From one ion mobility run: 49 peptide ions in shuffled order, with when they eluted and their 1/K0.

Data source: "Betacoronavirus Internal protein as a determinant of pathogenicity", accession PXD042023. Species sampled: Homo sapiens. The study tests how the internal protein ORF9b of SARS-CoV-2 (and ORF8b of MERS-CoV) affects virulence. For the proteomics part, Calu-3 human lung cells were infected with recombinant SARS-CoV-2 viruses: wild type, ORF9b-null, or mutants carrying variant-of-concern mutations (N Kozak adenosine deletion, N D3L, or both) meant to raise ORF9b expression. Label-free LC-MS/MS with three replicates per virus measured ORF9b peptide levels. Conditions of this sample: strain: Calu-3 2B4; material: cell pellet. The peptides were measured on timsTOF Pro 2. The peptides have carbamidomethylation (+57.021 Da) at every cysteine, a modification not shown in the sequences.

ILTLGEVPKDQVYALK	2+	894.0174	39.6	1.212
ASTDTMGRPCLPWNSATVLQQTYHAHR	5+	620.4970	37.6	0.889
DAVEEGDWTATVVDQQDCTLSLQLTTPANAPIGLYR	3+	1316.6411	53.0	1.233
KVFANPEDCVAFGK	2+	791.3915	29.7	1.028
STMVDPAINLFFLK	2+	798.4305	53.7	1.063
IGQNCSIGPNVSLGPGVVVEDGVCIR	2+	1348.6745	46.0	1.379
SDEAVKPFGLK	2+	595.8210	24.2	0.910
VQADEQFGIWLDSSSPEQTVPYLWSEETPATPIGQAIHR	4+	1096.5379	53.1	1.160
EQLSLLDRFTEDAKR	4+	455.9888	37.3	0.770
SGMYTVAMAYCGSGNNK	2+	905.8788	32.7	1.087
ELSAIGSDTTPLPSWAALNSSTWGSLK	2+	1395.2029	52.4	1.429
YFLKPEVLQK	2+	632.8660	30.6	0.964
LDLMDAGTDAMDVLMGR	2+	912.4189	55.3	1.137
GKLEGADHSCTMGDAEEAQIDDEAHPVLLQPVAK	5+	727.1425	35.8	0.993
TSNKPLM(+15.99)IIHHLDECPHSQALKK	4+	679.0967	21.7	0.884
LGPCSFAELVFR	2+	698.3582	49.6	0.998
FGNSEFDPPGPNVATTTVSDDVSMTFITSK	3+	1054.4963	49.6	1.170
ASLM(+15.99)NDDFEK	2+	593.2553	19.8	0.885
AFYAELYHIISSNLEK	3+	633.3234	50.6	0.905
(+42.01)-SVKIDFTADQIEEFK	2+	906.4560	37.9	1.188
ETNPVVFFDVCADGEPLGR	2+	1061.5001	48.9	1.211
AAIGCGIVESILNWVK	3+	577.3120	57.2	0.879
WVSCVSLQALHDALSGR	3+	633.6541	45.8	0.909
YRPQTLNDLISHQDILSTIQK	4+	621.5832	42.8	0.880
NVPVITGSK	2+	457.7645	19.3	0.791
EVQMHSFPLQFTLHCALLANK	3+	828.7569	45.1	1.027
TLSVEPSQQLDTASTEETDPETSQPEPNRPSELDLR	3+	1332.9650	38.3	1.212
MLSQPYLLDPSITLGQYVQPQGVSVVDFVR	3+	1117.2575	55.8	1.176
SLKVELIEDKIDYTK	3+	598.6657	35.2	0.875
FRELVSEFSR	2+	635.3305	29.7	0.937
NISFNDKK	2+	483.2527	10.2	0.818
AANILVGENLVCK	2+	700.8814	37.5	1.039
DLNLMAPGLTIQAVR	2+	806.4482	48.5	1.085
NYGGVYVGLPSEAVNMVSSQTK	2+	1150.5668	45.7	1.255
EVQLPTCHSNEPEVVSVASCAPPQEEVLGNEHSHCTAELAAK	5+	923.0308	37.2	1.087
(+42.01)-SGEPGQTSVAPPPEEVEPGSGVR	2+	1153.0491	35.6	1.218
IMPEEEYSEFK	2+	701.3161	32.9	0.955
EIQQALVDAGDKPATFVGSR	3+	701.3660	35.9	0.890
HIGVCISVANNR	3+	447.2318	24.3	0.776
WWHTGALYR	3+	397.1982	29.0	0.723
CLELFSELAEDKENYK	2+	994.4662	41.8	1.193
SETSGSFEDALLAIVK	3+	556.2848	51.9	0.818
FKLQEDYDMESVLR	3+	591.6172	40.3	0.827
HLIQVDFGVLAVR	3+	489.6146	44.5	0.815
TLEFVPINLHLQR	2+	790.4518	44.0	1.131
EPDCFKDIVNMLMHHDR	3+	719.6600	46.1	0.962
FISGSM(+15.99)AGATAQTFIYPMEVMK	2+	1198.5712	48.0	1.334
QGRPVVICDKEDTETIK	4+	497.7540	19.4	0.824
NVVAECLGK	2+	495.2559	20.2	0.816